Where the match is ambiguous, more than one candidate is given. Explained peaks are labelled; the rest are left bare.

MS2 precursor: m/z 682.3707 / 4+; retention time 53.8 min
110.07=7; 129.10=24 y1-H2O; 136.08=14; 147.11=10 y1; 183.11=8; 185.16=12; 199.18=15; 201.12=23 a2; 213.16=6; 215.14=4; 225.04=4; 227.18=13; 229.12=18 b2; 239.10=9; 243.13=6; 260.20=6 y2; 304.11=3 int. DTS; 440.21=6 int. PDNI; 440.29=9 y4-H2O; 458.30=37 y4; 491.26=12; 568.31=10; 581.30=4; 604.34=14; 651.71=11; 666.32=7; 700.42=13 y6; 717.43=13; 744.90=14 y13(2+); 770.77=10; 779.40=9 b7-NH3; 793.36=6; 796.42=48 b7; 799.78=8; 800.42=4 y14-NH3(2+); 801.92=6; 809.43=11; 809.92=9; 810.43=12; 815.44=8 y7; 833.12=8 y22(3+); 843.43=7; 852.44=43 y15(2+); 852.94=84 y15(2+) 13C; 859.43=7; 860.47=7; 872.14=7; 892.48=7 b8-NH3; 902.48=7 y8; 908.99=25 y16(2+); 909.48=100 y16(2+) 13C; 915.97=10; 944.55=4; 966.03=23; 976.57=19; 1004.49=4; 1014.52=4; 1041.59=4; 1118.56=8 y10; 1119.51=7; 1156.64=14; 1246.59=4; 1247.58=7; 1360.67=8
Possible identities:
1. DLKPDNILISQTRLDTSDLEPTLK with an M+1 precursor | 0.85
Cleavages seen: 12 of 23 | Source protein: Serine/threonine-protein kinase PDIK1L (PDIK1L, Q8N165) | Location: 164-187 | Species: Homo sapiens | Order taken from the database: D1-L2, K3-I7, S10-Q11, T12-L14, D15-T16, L19-E20, P21-T22

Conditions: Species: Homo sapiens. The protein sample was treated with trypsin for digestion. The fragments were produced by HCD.